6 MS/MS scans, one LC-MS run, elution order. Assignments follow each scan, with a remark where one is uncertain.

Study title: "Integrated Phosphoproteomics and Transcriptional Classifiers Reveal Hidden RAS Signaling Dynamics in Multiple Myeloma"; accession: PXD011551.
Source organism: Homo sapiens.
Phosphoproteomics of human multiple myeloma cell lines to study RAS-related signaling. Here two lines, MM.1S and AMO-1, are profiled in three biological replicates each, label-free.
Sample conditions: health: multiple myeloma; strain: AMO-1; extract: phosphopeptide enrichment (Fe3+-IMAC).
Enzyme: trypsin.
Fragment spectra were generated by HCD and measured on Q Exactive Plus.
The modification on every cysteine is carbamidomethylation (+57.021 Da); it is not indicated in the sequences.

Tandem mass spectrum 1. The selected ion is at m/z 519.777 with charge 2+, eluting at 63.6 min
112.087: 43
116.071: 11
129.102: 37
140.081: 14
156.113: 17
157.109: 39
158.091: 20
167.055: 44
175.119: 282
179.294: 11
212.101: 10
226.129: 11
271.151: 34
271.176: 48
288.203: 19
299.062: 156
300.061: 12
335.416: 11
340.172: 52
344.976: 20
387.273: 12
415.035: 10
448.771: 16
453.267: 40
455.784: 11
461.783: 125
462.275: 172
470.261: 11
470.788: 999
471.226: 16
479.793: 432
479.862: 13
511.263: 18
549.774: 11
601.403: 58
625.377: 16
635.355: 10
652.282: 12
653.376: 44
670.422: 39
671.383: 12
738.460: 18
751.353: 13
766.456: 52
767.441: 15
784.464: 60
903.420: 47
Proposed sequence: RNS[Phospho]TIVLR
Confidence: 99%
Calculated monoisotopic mass: 1037.5383 Da; Explained intensity: 58%; Precursor neutral mass: 1037.539 Da
Fragment ions: 175.119 is y1, 288.203 is y2, 387.273 is y3, 601.403 is y5, 271.151 is b2, 652.282 is b5, 751.353 is b6, 157.109 is y1-H2O, 158.091 is y1-NH3, 271.176 is y2-NH3, 670.422 is y6-H3PO4, 784.464 is y7-H3PO4, 340.172 is b3-H3PO4, 653.376 is b6-H3PO4, 766.456 is b7-H3PO4, 470.788 is parent-H3PO4^2, 511.263 is parent-NH3^2, 112.087 is R-NH3 immonium

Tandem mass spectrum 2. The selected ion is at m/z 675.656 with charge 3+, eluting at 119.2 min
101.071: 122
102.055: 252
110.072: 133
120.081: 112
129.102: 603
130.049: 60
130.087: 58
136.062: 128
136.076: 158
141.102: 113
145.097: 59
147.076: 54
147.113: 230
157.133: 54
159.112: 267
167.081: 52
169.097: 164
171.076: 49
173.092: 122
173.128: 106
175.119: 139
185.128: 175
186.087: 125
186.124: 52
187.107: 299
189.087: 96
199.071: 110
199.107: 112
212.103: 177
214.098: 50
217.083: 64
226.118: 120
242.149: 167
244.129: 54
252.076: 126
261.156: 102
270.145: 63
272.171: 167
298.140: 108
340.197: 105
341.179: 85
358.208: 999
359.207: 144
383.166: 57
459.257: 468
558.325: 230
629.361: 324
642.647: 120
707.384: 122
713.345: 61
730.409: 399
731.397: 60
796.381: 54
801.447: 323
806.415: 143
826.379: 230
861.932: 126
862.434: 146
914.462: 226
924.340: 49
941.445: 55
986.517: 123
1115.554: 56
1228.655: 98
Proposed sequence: VSES[Phospho]EGKLEGQATAVTPNK
Confidence: 90%
Close rivals: VS[Phospho]ESEGKLEGQATAVTPNK (prob. 10%)
The peaks do not settle the modification site.
Calculated monoisotopic mass: 2023.9463 Da; Explained intensity: 68%; Precursor neutral mass: 2023.946 Da
Fragment ions for the leading candidate: 147.113 is y1, 261.156 is y2, 358.208 is y3, 459.257 is y4, 558.325 is y5, 629.361 is y6, 730.409 is y7, 801.447 is y8, 986.517 is y10, 1228.655 is y12, 707.384 is y14^2, 187.107 is b2, 129.102 is y1-H2O, 130.087 is y1-NH3, 244.129 is y2-NH3, 340.197 is y3-H2O, 341.179 is y3-NH3, 806.415 is y16-H3PO4^2, 914.462 is y18-H3PO4^2, 169.097 is b2-H2O, 298.140 is b3-H2O, 159.112 is a2, 145.097 is AT-CO internal, 173.092 is AT internal, 186.087 is GQ internal, 186.124 is GK internal, 189.087 is SE-CO internal, 199.071 is SE-H2O internal, 199.107 is TP internal, 212.103 is PN internal, 217.083 is SE internal, 101.071 is Q immonium, 102.055 is E immonium

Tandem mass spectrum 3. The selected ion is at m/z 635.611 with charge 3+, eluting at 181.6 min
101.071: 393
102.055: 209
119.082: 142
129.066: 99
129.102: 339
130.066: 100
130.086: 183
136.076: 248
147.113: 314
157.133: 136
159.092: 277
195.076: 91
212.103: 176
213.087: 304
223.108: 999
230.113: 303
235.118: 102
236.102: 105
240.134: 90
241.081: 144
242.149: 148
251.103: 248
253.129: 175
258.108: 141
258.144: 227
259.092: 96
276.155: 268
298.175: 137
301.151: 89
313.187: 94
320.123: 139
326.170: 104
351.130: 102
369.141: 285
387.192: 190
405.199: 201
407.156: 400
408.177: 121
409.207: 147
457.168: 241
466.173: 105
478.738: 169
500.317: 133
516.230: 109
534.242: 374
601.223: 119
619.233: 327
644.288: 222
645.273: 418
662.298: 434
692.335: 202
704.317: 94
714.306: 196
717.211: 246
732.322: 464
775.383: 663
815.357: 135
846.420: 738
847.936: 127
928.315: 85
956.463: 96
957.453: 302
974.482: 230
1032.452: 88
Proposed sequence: SYS[Phospho]SPDITQAIQEEEK
Confidence: 50%
Close rivals: SYSS[Phospho]PDITQAIQEEEK (prob. 45%)
The peaks do not settle the modification site.
Precursor neutral mass: 1903.811 Da
Fragment ions for the leading candidate: 147.113 is y1, 276.155 is y2, 405.199 is y3, 534.242 is y4, 662.298 is y5, 775.383 is y6, 846.420 is y7, 974.482 is y8, 251.103 is b2, 717.211 is b6, 129.102 is y1-H2O, 130.086 is y1-NH3, 258.144 is y2-H2O, 130.066 is y2-NH3^2, 387.192 is y3-H2O, 516.230 is y4-H2O, 644.288 is y5-H2O, 645.273 is y5-NH3, 956.463 is y8-H2O, 957.453 is y8-NH3, 478.738 is y8-H2O^2, 692.335 is y12-NH3^2, 320.123 is b3-H3PO4, 407.156 is b4-H3PO4, 619.233 is b6-H3PO4, 732.322 is b7-H3PO4, 1032.452 is b10-H3PO4, 223.108 is a2, 212.103 is TQ-H2O internal, 213.087 is PD internal, 230.113 is TQ internal, 241.081 is EE-H2O internal, 242.149 is IQ internal, 258.108 is QE internal, 259.092 is EE internal, 301.151 is TQA internal, 313.187 is QAI internal, 326.170 is PDI internal, 101.071 is Q immonium, 102.055 is E immonium, 136.076 is Y immonium

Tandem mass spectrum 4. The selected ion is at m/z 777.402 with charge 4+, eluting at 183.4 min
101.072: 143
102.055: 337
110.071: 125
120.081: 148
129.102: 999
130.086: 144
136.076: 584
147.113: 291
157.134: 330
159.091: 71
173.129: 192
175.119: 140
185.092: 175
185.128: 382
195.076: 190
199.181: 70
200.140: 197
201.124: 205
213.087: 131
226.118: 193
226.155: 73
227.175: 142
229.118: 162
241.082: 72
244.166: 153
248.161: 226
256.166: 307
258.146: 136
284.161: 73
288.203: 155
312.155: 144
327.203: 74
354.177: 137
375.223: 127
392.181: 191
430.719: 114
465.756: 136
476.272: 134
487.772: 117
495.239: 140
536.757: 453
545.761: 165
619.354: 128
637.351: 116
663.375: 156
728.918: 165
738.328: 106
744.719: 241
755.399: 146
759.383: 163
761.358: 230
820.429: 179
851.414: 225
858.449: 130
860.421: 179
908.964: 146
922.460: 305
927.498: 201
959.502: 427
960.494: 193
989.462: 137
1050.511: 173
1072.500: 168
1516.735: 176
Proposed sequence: TS[Phospho]PKPAVVETVTTAKPQQIQALM[Oxidation]DEVTK
Confidence: 75%
Close rivals: T[Phospho]SPKPAVVETVTTAKPQQIQALM[Oxidation]DEVTK (prob. 20%)
The peaks do not settle the modification site.
Precursor neutral mass: 3105.579 Da
Fragment ions for the leading candidate: 147.113 is y1, 248.161 is y2, 476.272 is y4, 738.328 is y6, 851.414 is y7, 922.460 is y8, 1050.511 is y9, 858.449 is y15^2, 908.964 is y16^2, 959.502 is y17^2, 761.358 is b7, 860.421 is b8, 430.719 is b8^2, 989.462 is b9, 495.239 is b9^2, 545.761 is b10^2, 129.102 is y1-H2O, 130.086 is y1-NH3, 927.498 is y17-CH4SO^2, 663.375 is b7-H3PO4, 1072.500 is b10-H2O, 536.757 is b10-H2O^2, 354.177 is PQQ internal, 101.072 is Q immonium, 102.055 is E immonium

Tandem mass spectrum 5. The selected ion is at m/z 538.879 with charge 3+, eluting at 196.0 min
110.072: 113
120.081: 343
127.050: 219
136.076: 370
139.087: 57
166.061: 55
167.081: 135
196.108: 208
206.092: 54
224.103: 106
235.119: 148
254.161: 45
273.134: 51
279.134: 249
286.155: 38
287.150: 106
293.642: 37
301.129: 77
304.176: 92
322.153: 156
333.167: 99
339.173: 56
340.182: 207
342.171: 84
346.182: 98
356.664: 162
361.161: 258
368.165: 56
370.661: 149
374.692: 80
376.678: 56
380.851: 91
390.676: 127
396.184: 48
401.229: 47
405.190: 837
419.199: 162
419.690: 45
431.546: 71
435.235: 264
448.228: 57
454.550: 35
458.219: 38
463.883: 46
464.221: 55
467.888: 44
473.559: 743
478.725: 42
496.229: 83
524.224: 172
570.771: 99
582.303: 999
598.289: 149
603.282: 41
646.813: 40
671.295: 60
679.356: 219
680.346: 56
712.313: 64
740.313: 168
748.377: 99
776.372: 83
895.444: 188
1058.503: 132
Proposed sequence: GS[Phospho]PHYFS[Phospho]PFRPY
Confidence: 99%
Calculated monoisotopic mass: 1613.6105 Da; Explained intensity: 51%; Precursor neutral mass: 1613.615 Da
Fragment ions: 279.134 is y2, 435.235 is y3, 582.303 is y4, 679.356 is y5, 340.182 is y5^2, 748.377 is y6-H3PO4, 374.692 is y6-H3PO4^2, 895.444 is y7-H3PO4, 448.228 is y7-H3PO4^2, 1058.503 is y8-H3PO4, 598.289 is y9-H3PO4^2, 646.813 is y10-H3PO4^2, 127.050 is b2-H3PO4, 224.103 is b3-H3PO4, 361.161 is b4-H3PO4, 524.224 is b5-H3PO4, 671.295 is b6-H3PO4, 235.119 is PH internal, 254.161 is RP internal, 273.134 is HY-CO internal, 301.129 is HY internal, 304.176 is FR internal, 401.229 is PFR internal, 110.072 is H immonium, 120.081 is F immonium, 136.076 is Y immonium

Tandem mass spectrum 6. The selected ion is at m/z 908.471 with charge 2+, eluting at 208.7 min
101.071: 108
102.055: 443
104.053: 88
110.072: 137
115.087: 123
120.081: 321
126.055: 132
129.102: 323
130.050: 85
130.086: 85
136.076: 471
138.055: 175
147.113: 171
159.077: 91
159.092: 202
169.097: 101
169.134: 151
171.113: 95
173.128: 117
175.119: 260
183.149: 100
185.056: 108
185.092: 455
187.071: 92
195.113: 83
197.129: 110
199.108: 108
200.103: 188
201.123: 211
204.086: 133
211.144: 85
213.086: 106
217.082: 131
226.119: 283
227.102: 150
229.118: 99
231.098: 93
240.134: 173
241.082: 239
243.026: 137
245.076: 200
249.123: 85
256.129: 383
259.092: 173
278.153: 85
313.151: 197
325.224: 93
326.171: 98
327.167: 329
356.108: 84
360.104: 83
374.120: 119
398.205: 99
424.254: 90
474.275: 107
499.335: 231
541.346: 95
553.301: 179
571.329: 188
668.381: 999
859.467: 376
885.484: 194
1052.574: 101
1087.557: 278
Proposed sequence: LGS[Phospho]IAEIDLGVPPPVMK
Confidence: 99%
Calculated monoisotopic mass: 1814.9253 Da; Explained intensity: 27%; Precursor neutral mass: 1814.927 Da
Fragment ions: 147.113 is y1, 278.153 is y2, 474.275 is y4, 571.329 is y5, 668.381 is y6, 1052.574 is y10, 171.113 is b2, 129.102 is y1-H2O, 130.086 is y1-NH3, 240.134 is b3-H3PO4, 424.254 is b5-H3PO4, 553.301 is b6-H3PO4, 102.055 is E immonium, 104.053 is M immonium